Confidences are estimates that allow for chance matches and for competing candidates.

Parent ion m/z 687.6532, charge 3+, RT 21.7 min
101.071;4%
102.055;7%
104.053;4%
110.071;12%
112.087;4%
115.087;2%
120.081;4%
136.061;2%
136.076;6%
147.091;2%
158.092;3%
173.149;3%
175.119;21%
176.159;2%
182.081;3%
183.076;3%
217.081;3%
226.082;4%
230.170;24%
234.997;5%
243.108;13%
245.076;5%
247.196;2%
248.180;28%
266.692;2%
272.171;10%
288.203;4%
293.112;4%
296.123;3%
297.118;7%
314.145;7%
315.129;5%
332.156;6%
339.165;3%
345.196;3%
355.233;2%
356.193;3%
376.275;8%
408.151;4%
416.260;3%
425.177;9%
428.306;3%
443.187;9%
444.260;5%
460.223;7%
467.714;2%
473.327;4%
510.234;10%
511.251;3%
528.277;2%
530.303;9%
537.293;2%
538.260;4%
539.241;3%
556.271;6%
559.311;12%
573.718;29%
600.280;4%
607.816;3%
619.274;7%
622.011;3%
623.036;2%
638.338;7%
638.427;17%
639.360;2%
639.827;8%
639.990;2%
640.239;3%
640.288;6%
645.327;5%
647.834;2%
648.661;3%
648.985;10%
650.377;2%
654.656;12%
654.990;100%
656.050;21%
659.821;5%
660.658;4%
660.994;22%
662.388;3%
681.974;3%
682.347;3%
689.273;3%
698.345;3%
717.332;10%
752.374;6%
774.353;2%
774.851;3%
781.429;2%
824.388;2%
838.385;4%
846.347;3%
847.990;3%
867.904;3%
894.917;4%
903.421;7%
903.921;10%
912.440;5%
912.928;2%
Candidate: (tmt)-DDAS(ph)MDK(tmt)DDNQIR
Reliability: 0.99
Mods: a TMT 6/10/11-plex tag on the N-terminus, phosphorylation on S4 and a TMT 6/10/11-plex tag on K7 | Precursor mass error: +4.4 ppm | Explained intensity: 37% | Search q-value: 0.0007 | Protein match: R3H domain-containing protein 2 isoform X1 (r3hdm2, A0AC58JWM1) | Protein positions: 259-271 | Organism: Danio rerio | Neutral mass: 2059.938 Da
Peak assignments: [(175.119, "y1 +R"), (288.203, "y2 +I"), (416.260, "y3 +Q"), (530.303, "y4 +N"), (645.327, "y5 +D"), (559.311, "y7^2 +K(tmt)D"), (682.347, "y9^2 +MD"), (345.196, "b1 +(tmt)-D"), (460.223, "b2 +D"), (158.092, "y1-NH3"), (607.816, "y8-H2O^2"), (752.374, "y11-H3PO4^2"), (600.280, "b4-H3PO4"), (846.347, "b6-H3PO4"), (659.821, "b8-H3PO4^2"), (717.332, "b9-H3PO4^2"), (774.353, "b10-H3PO4^2"), (838.385, "b11-H3PO4^2"), (654.990, "precursor-H3PO4^3"), (681.974, "precursor-NH3^3"), (356.193, "int NQI"), (101.071, "imm Q"), (104.053, "imm M"), (112.087, "imm R-NH3"), (230.170, "cleaved tag"), (774.851, "b10-H3PO4^2 13C")]

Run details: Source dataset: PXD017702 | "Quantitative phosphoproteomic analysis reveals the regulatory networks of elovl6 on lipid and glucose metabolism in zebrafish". Species of origin: Danio rerio. The sample: material: liver; extract: IMAC phosphopeptide enrichment; tmt mix: wild type and elovl6 knockout livers. Protease used: trypsin. Fragmentation: HCD; instrument: Q Exactive Plus.